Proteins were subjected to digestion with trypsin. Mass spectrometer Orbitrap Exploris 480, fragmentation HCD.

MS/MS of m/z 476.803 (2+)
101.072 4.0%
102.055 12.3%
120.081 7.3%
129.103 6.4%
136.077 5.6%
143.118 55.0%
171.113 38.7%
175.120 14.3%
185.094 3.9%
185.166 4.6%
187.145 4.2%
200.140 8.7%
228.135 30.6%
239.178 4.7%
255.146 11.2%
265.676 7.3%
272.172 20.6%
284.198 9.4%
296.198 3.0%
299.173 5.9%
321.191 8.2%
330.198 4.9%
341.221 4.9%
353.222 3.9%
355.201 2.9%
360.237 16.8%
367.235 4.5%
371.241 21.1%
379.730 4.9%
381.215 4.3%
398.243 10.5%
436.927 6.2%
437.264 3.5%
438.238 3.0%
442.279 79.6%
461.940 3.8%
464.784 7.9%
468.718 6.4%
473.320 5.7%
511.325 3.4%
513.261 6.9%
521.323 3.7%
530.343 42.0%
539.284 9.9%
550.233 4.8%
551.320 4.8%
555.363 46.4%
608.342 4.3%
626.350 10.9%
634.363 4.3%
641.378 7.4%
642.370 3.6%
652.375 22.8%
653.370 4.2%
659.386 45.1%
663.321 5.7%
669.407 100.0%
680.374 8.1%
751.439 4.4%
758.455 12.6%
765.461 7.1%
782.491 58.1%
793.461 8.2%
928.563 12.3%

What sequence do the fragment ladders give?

The 2+ precursor at m/z 476.803 corresponds to a neutral mass of 951.591 Da.

With water plus a proton (19.018) as the starting point, the y ladder from the C-terminus reads:
y1 175.120: +156.102 = R
y2 272.172: +97.052 = P
y3 371.241: +99.069 = V
y4 442.279: +71.038 = A
y5 555.363: +113.084 = L/I
y6 669.407: +114.044 = N
y7 782.491: +113.084 = L/I
From the last y ion to the whole peptide (MH+): 170.11 = perhaps A + V, or G + L/I (order unknown)

Here is the b series, read from the N-terminus and starting from a proton (1.007):
b2 171.113: +170.106 = perhaps A + V, or G + L/I (order unknown)
b3 284.198: +113.085 = L/I
b4 398.243: +114.045 = N
b5 511.325: +113.082 = L/I

Result: <170.106>LNLAVPR, incomplete where a mass is shown. Each L may be isoleucine.

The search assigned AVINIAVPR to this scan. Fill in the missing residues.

170.106 Da is AV, whose residues add up to 170.106.
Its calculated mass is 951.587 Da, and the precursor gives 951.591.

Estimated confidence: secure
Annotation: y1 +R = 175.120 | y2 +P = 272.172 | y3 +V = 371.241 | y4 +A = 442.279 | y5 +I = 555.363 | y6 +N = 669.407 | y7 +I = 782.491 | b2 +AV = 171.113 | b3 +I = 284.198 | b4 +N = 398.243 | b5 +I = 511.325 | y2-NH3 = 255.146 | y6-NH3 = 652.375 | y7-NH3 = 765.461 | b4-NH3 = 381.215 | a2 = 143.118 | internal IN-CO = 200.140 | internal IN = 228.135 | internal NIA = 299.173 | internal INI = 341.221